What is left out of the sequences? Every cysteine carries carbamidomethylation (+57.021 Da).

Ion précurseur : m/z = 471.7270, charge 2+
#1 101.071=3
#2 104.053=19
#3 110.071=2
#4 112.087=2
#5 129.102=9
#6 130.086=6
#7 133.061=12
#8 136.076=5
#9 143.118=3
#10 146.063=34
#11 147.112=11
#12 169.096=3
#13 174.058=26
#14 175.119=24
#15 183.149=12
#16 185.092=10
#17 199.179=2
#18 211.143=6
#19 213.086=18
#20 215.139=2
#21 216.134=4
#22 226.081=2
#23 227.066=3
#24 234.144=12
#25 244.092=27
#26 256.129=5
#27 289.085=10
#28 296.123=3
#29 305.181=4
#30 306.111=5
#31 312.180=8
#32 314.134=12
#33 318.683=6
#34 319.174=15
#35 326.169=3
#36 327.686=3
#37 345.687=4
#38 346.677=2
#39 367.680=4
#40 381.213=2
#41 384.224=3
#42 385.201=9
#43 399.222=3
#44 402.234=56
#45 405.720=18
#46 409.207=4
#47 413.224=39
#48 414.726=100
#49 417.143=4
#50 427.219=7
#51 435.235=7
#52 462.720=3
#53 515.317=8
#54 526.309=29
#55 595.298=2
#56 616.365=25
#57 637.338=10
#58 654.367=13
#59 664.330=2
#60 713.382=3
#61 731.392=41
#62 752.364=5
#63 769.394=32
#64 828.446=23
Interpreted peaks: 175.12 is y1; 312.18 is y2; 413.22 is y3; 526.31 is y4; 654.37 is y5; 327.69 is y5++; 769.39 is y6; 385.20 is y6++; 174.06 is b1; 289.09 is b2; 417.14 is b3; 637.34 is y5-NH3; 318.68 is y5-H2O++; 319.17 is y5-NH3++; 752.36 is y6-NH3; 146.06 is a1; 462.72 is prec-H2O++; 101.07 is immonium Q; 104.05 is immonium M; 110.07 is immonium H; 112.09 is immonium R-NH3
Interpretation: [Acetyl]-MDQITHR (prob. 99%)
Modifications: acetylation on the N-terminus; Chemical formula: C38H63N13O13S; Calculated monoisotopic mass: 941.4389 Da; Matched intensity: 38%; Backbone bonds with an ion: 6 of 6; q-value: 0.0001; Protein's organism: Marchantia polymorpha; Precursor neutral mass: 941.439 Da; Stretches of unproven order: none
Likely co-fragmented peptide: LPDTLPASK, charge 2, m/z 471.27; its peaks: 147.11 is y1; 211.14 is b2; 234.14 is y2; 305.18 is y3; 326.17 is b3; 402.23 is y4; 427.22 is b4; 515.32 is y5; 616.37 is y6; 731.39 is y7; 828.45 is y8

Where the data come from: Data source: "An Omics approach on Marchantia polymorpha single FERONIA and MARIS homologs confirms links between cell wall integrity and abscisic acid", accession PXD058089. Sample from Marchantia polymorpha. Experimental condition: run type: fraction series; material: thallus with rhizoids; pooled conditions: Tak-1, Tak-2, Mpfer-1, Mpmri-1; extract: strong cation exchange fractionation; fraction: SCX fraction 5. Digest: trypsin. Tandem mass spectra were obtained on Q Exactive Plus by means of HCD fragmentation.